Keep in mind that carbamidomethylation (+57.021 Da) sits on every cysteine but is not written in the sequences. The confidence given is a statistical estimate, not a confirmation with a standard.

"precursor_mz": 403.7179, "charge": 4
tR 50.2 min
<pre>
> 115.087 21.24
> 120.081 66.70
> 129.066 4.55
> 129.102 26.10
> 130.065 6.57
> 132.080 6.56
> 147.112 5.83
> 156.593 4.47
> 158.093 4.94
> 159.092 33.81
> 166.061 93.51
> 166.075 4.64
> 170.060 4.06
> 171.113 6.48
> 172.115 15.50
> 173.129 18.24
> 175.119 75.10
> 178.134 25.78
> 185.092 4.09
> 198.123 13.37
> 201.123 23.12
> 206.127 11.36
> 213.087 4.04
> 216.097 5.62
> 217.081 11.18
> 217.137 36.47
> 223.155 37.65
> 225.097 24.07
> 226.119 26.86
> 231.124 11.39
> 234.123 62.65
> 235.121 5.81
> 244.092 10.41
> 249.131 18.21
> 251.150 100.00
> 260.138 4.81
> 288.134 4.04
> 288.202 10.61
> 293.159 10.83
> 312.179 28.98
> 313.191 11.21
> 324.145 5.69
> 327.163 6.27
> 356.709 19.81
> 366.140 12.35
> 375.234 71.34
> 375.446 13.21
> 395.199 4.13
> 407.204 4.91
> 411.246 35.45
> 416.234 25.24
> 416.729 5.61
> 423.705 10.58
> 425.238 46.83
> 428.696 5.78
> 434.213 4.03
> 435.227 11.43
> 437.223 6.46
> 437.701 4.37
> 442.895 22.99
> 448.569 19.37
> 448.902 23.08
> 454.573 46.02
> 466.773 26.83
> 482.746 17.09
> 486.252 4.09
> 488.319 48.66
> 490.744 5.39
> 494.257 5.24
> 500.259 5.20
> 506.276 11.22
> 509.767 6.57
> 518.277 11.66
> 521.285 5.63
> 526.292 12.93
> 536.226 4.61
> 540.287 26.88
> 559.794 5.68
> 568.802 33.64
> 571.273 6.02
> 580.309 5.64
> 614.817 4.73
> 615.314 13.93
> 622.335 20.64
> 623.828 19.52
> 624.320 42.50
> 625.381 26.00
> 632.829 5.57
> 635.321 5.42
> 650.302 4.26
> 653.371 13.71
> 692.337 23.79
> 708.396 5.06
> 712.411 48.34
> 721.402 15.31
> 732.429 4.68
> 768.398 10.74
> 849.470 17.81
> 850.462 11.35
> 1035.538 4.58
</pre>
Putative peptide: IHPQTWHSHISLR 99%
PTMs: none; Monoisotopic mass: 1610.8430 Da; Error: -0.3 ppm; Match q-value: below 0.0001; Measured neutral mass: 1610.842 Da; Residues the ladder does not order: none
Marked peaks: 158.093 is y1-NH3 | 159.092 is imm(W) | 173.129 is internal IS-CO | 175.119 is y1 | 198.123 is internal PQ-CO | 201.123 is internal IS | 223.155 is a2 | 225.097 is internal HS | 226.119 is internal PQ | 251.150 is b2 | 260.138 is internal TW-CO | 288.134 is internal TW | 288.202 is y2 | 313.191 is y5(2+) | 324.145 is internal WH | 356.709 is y6(2+) | 375.234 is y3 | 375.446 is y12(4+) | 416.234 is y7-H2O(2+) | 416.729 is y7-NH3(2+) | 425.238 is y7(2+) | 454.573 is y11(3+) | 488.319 is y4 | 500.259 is y12(3+) | 509.767 is y8-NH3(2+) | 518.277 is y8(2+) | 559.794 is y9-H2O(2+) | 568.802 is y9(2+) | 623.828 is y10-H2O(2+) | 624.320 is y10-NH3(2+) | 625.381 is y5 | 632.829 is y10(2+) | 650.302 is internal PQTWH | 712.411 is y6 | 849.470 is y7

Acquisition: Organism: Nematostella vectensis. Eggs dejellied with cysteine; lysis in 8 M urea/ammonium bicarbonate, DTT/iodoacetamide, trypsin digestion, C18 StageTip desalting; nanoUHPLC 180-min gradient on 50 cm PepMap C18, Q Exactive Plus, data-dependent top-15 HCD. Proteins were subjected to digestion with trypsin. Which fragmentation method? HCD.